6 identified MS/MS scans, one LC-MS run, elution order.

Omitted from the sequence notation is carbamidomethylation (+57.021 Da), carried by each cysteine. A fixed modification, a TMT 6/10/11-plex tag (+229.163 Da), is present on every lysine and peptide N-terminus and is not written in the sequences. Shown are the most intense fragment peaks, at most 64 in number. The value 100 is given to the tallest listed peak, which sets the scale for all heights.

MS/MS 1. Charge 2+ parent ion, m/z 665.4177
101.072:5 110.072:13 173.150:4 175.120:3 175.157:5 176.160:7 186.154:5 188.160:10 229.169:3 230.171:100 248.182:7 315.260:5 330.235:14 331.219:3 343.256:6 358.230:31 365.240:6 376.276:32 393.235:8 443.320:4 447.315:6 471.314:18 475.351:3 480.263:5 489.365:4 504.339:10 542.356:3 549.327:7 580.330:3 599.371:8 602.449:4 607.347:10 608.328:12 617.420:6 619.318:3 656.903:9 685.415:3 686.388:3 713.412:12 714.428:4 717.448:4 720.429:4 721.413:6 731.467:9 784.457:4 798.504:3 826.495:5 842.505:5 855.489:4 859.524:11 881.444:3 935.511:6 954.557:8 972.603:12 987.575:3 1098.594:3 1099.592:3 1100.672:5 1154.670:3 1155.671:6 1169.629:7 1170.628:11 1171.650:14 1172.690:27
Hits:
1. LQAAGNAVK [0.90]
2. QIQNLQK [0.05]
Different peptides fit this precursor.
Peak assignments for the first candidate: 101.072 immonium Q | 230.171 intact tag | 315.260 a1 | 343.256 b1 | 376.276 y1 | 443.320 a2 | 471.314 b2 | 475.351 y2 | 542.356 b3 | 656.903 p-NH3++ | 717.448 y5 | 784.457 b6 | 842.505 y7-NH3 | 855.489 b7 | 859.524 y7 | 954.557 b8 | 987.575 y8
Further peaks fit a co-eluting peptide: YSQICAK (2+), giving 447.315 y2 | 480.263 b2 | 607.347 y3 | 608.328 b3 | 720.429 y4 | 721.413 b4 | 881.444 b5

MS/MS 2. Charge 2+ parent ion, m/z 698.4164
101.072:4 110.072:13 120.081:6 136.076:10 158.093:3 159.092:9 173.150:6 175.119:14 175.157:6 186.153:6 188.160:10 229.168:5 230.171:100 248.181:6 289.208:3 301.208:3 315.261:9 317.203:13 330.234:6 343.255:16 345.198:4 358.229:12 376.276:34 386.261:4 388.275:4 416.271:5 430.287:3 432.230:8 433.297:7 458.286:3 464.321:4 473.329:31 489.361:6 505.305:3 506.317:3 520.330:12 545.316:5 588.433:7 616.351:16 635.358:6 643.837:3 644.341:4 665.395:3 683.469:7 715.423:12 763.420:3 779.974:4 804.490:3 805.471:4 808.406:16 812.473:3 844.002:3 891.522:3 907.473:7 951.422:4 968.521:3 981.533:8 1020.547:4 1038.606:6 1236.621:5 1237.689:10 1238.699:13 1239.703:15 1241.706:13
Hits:
1. QFSTDVLK [0.99]
Protein's organism: Homo sapiens
Peak assignments: 101.072 immonium Q | 120.081 immonium F | 230.171 intact tag | 330.234 a1 | 358.229 b1 | 376.276 y1 | 489.361 y2 | 505.305 b2 | 588.433 y3 | 808.406 b5 | 907.473 b6 | 1020.547 b7 | 1038.606 y7

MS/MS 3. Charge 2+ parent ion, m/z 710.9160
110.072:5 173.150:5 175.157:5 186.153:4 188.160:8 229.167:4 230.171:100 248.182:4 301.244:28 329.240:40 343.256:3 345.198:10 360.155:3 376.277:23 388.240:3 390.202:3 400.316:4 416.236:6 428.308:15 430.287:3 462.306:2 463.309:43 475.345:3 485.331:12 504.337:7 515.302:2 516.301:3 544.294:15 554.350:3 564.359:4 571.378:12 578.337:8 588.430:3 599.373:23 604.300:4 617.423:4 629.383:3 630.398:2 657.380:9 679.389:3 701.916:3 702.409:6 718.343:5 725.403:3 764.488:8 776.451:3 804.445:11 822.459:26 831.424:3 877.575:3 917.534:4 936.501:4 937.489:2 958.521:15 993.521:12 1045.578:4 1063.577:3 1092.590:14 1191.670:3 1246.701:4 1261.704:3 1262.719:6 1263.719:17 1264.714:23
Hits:
1. VVGNPFDSK [0.99]
Protein's organism: Homo sapiens
Peak assignments: 230.171 intact tag | 301.244 a1 | 329.240 b1 | 360.155 int(PFD) | 376.277 y1 | 400.316 a2 | 428.308 b2 | 463.309 y2 | 485.331 b3 | 571.378 a4 | 578.337 y3 | 599.373 b4 | 701.916 p-H2O++ | 702.409 p-NH3++ | 725.403 y4 | 804.445 y5-H2O | 822.459 y5 | 936.501 y6 | 958.521 b7 | 993.521 y7 | 1092.590 y8
Further peaks fit a co-eluting peptide: DAQIFIQK (2+), giving 416.236 b2 | 504.337 y2 | 544.294 b3 | 617.423 y3 | 657.380 b4 | 764.488 y4 | 877.575 y5 | 917.534 b6

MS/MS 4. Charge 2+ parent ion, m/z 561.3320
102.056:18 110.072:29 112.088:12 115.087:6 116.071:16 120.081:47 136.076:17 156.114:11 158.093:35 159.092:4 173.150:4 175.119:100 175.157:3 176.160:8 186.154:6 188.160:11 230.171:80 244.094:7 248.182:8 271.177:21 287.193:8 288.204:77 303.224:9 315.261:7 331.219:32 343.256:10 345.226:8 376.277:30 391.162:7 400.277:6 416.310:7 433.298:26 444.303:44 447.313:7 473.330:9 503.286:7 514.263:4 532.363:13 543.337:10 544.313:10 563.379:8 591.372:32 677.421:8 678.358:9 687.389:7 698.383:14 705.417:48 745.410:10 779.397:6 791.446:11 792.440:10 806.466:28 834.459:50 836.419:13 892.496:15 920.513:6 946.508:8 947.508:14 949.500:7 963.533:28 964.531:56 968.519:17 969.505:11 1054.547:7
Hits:
1. TLFNELR [0.99]
Protein's organism: Homo sapiens
Peak assignments: 102.056 immonium E | 112.088 immonium R-NH3 | 120.081 immonium F | 158.093 y1-NH3 | 175.119 y1 | 230.171 intact tag | 244.094 int(NE) | 271.177 y2-NH3 | 288.204 y2 | 303.224 a1 | 331.219 b1 | 391.162 int(FNE) | 416.310 a2 | 444.303 b2 | 514.263 y4-NH3 | 563.379 a3 | 591.372 b3 | 677.421 a4 | 678.358 y5 | 705.417 b4 | 791.446 y6 | 806.466 a5 | 834.459 b5

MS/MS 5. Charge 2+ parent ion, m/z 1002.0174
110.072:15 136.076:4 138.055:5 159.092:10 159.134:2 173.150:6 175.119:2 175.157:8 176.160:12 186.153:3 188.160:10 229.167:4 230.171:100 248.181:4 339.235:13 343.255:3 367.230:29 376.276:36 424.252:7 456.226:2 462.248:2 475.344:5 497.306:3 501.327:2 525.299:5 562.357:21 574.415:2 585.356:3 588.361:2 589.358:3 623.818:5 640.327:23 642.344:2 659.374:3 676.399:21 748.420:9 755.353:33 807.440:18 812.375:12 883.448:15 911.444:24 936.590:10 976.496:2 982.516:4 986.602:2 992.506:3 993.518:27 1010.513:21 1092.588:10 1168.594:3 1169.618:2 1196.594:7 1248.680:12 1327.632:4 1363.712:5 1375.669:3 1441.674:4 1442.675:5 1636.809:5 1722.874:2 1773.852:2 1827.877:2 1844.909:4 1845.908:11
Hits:
1. HGTDDGVVWMNWK [0.99]
Protein's organism: Homo sapiens
Peak assignments: 110.072 immonium H | 159.092 immonium W | 230.171 intact tag | 339.235 a1 | 367.230 b1 | 376.276 y1 | 424.252 b2 | 456.226 b7++ | 497.306 a3 | 525.299 b3 | 562.357 y2 | 640.327 b4 | 659.374 y3-NH3 | 676.399 y3 | 755.353 b5 | 807.440 y4 | 812.375 b6 | 883.448 a7 | 911.444 b7 | 976.496 y5-NH3 | 982.516 a8 | 992.506 b8-H2O | 993.518 y5 | 1010.513 b8 | 1092.588 y6 | 1168.594 a9 | 1196.594 b9 | 1248.680 y8 | 1327.632 b10 | 1363.712 y9 | 1441.674 b11 | 1442.675 b11 M+1 | 1636.809 y12

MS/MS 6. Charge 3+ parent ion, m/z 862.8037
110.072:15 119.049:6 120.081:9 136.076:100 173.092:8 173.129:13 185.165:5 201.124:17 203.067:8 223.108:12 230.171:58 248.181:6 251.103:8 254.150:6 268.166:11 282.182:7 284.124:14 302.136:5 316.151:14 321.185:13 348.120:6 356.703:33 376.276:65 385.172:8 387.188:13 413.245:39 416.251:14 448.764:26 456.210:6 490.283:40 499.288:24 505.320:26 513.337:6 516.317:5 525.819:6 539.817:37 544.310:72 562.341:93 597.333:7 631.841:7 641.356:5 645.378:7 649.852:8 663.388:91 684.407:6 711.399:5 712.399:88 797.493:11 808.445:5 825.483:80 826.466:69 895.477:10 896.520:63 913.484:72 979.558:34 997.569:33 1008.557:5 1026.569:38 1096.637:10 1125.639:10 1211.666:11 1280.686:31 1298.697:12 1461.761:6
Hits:
1. WQPAIATVDSYVISYTGEK [0.99]
Protein's organism: Homo sapiens
Peak assignments: 136.076 immonium Y | 173.092 int(AT) | 173.129 int(TV-CO) | 201.124 int(TV) | 203.067 int(DS) | 223.108 int(SY-CO) | 230.171 intact tag | 251.103 int(SY) | 282.182 int(PAI) | 284.124 int(VDS-H2O) | 302.136 int(VDS) | 316.151 int(TVD) | 376.276 y1 | 387.188 int(ATVD) | 416.251 b1 | 505.320 y2 | 516.317 a2 | 544.310 b2 | 562.341 y3 | 641.356 b3 | 645.378 y4-H2O | 663.388 y4 | 684.407 a4 | 712.399 b4 | 797.493 a5 | 825.483 b5 | 895.477 y6-H2O | 896.520 b6 | 913.484 y6 | 979.558 b7-H2O | 997.569 b7 | 1008.557 y7-H2O | 1026.569 y7 | 1096.637 b8 | 1125.639 y8 | 1211.666 b9 | 1280.686 b10-H2O | 1298.697 b10 | 1461.761 b11

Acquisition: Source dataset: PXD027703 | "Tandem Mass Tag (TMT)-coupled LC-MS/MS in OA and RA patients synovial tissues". Sample from Homo sapiens. The peptides result from digestion with trypsin. Which instrument and fragmentation? Q Exactive and HCD.